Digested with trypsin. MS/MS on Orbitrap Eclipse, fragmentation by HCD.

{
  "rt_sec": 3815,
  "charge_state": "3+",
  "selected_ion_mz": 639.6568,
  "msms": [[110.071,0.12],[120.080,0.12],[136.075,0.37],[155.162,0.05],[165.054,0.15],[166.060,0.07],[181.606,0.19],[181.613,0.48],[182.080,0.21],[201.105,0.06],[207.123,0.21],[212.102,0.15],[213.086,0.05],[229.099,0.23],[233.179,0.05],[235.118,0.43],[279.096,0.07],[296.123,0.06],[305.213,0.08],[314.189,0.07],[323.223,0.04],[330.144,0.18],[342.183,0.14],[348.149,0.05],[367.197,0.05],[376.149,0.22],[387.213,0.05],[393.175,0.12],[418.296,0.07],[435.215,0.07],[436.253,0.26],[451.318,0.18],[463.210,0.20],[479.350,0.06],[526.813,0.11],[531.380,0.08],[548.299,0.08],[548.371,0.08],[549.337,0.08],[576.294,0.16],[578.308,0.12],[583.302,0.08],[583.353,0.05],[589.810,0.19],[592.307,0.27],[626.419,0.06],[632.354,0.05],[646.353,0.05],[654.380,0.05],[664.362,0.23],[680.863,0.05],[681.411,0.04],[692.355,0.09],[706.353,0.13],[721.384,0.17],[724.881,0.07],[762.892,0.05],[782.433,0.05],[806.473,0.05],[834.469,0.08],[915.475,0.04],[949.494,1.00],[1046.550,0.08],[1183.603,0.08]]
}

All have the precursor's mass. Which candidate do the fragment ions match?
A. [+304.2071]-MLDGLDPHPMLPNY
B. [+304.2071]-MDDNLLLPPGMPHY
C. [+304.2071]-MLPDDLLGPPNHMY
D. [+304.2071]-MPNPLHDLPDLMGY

Choice A ([+304.2071]-MLDGLDPHPMLPNY). Matched b and y ions: 14 for A, 2 for B, 3 for C and 2 for D.

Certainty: confident, 99%
Explained peaks:
110.071 → immonium H
136.075 → immonium Y
182.080 → y1
201.105 → internal-PM-CO
207.123 → internal-PH-CO
212.102 → internal-PN
213.086 → internal-DP
229.099 → internal-PM
235.118 → internal-PH
279.096 → y2-NH3
296.123 → y2
305.213 → tag ion
342.183 → internal-PML
376.149 → y3-NH3
393.175 → y3
436.253 → b1
463.210 → internal-PHPM
549.337 → b2
576.294 → internal-PHPML
583.302 → b8-H2O^2+
592.307 → b8^2+
646.353 → b3-H2O
664.362 → b3
706.353 → b10^2+
721.384 → b4
762.892 → b11^2+
806.473 → a5
834.469 → b5
949.494 → b6
1046.550 → b7
1183.603 → b8